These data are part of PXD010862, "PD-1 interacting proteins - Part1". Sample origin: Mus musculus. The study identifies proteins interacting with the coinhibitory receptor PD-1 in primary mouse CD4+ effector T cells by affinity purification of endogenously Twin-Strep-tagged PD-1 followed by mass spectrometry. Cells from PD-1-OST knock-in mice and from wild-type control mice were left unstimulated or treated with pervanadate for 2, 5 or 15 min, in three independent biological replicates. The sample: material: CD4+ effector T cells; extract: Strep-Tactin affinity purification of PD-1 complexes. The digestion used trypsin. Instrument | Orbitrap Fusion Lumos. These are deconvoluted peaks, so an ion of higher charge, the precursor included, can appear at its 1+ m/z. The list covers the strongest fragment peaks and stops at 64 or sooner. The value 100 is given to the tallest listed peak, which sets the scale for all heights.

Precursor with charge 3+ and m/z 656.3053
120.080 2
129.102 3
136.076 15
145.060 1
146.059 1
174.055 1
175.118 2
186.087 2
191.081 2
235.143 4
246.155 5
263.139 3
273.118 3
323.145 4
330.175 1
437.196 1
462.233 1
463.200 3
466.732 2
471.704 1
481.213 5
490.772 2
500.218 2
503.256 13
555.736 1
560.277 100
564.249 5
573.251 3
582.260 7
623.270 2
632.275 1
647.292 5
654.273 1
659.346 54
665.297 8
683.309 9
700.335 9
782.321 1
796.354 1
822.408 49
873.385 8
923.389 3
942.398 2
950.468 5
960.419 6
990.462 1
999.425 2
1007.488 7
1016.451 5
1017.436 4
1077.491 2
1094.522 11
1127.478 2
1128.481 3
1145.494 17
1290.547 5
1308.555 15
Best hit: NAHSATTW[Trp->Kynurenin]SGQYVGGAEAR
Assignment confidence: fairly high, 90%
PTMs: oxidation to kynurenine on W8
Elemental formula: C82H123N27O30
Calculated monoisotopic mass: 1965.8929 Da
Mass error: +0.6 ppm
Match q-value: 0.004
From protein: Streptavidin (P22629)
Residues: 109-127
Species: Streptomyces avidinii
Measured neutral mass: 1965.894 Da
Order not fixed by the main ion series: N1-A2, S4-A5, G15-E17
Assigned peaks: 136.08 is Imm-Y, 145.06 is internal-SG, 175.12 is y1, 186.09 is b2, 235.14 is internal-YV-CO, 246.16 is y2, 263.14 is internal-YV, 273.12 is internal-SGQ, 323.15 is b3, 330.18 is y7 2+, 437.20 is b8 2+, 463.20 is b5-H2O, 466.73 is y9-H2O 2+, 471.70 is b9-H2O 2+, 481.21 is b5, 500.22 is b10-H2O 2+, 503.26 is y5, 560.28 is y6, 564.25 is b6-H2O, 573.25 is b11 2+, 582.26 is b6, 659.35 is y7, 665.30 is b7-H2O, 683.31 is b7, 822.41 is y8, 873.39 is b8, 942.40 is b9-H2O, 950.47 is y9, 960.42 is b9, 990.46 is y10-NH3, 999.43 is b10-H2O, 1007.49 is y10, 1017.44 is b10, 1077.49 is y11-NH3, 1094.52 is y11, 1127.48 is b11-H2O, 1145.49 is b11, 1290.55 is b12-H2O, 1308.56 is b12